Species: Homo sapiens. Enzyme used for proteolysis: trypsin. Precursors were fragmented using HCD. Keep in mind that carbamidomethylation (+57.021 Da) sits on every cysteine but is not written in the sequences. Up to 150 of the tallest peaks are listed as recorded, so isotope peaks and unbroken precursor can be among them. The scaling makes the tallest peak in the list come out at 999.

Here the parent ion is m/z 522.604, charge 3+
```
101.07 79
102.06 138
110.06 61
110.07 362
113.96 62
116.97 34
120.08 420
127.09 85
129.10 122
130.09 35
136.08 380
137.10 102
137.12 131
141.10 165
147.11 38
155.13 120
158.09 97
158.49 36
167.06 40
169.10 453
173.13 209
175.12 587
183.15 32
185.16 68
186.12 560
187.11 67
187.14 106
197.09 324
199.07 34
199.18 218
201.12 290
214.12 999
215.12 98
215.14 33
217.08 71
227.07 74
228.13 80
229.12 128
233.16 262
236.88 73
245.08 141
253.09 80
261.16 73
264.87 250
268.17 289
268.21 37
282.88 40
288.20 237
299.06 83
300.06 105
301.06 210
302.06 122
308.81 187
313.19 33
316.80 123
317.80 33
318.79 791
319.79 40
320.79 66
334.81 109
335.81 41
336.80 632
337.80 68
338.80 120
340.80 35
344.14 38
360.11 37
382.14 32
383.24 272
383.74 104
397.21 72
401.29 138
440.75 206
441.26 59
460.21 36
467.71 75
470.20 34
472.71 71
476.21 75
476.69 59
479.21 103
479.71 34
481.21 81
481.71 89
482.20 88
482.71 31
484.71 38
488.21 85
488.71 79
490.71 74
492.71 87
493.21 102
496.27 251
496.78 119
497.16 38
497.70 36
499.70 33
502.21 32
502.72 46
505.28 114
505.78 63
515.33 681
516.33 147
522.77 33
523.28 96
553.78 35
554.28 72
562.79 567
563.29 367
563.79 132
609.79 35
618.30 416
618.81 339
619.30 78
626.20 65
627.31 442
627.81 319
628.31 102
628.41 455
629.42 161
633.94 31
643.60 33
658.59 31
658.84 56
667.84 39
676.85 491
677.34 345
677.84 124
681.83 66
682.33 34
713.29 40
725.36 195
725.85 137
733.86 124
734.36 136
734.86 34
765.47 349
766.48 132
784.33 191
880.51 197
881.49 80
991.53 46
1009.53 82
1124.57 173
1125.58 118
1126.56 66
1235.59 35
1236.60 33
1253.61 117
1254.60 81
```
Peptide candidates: {"VNVEDEN(deam)HINIIR": "confident"}
Modifications: deamidation on N7; Explained intensity: 56%; Source protein: Carboxypeptidase B (CPB1, P15086)
Fragment assignments:
* 214.12 = b2
* 515.33 = y4
* 175.12 = y1
* 562.79 = y9 2+
* 186.12 = a2
* 676.85 = y11 2+
* 628.41 = y5
* 627.31 = y10 2+
* 618.30 = y10-H2O 2+
* 563.29 = y9 2+ 13C
* 110.07 = imm. H
* 765.47 = y6
* 677.34 = y11 2+ 13C
* 618.81 = y10-H2O 2+ 13C
* 197.09 = b2-NH3
* 627.81 = y10 2+ 13C
* 201.12 = internal VE-CO
* 383.24 = y6 2+
* 496.27 = y8-H2O 2+
* 288.20 = y2
* 440.75 = y7 2+
* 880.51 = y7
* 1124.57 = y9
* 629.42 = y5 13C
* 516.33 = y4 13C
* 245.08 = internal ED
* 401.29 = y3
* 102.06 = imm. E
* 734.36 = y12 2+ 13C
* 563.79 = y9 2+ 13C2
* 229.12 = internal VE
* 677.84 = y11 2+ 13C2
* 733.86 = y12 2+
* 496.78 = y8-H2O 2+ 13C
* 1253.61 = y10
* 505.28 = y8 2+
* 383.74 = y6 2+ 13C
* 628.31 = y10 2+ 13C2
* 215.12 = b2 13C
* 158.09 = y1-NH3
* 1009.53 = y8
* 1254.60 = y10 13C
* 253.09 = internal N(deam)H
* 228.13 = internal IN
* 619.30 = y10-H2O 2+ 13C2
* 227.07 = internal ED-H2O
* 554.28 = y9-NH3 2+
* 217.08 = internal ED-CO
* 505.78 = y8 2+ 13C
* 441.26 = y7 2+ 13C
* 991.53 = y8-H2O
* 667.84 = y11-H2O 2+
* 344.14 = internal VED
* 360.11 = internal DEN(deam)
* 1235.59 = y10-H2O
* 553.78 = y9-H2O 2+
* 313.19 = b3
* 1236.60 = y10-H2O 13C
* 382.14 = internal EN(deam)H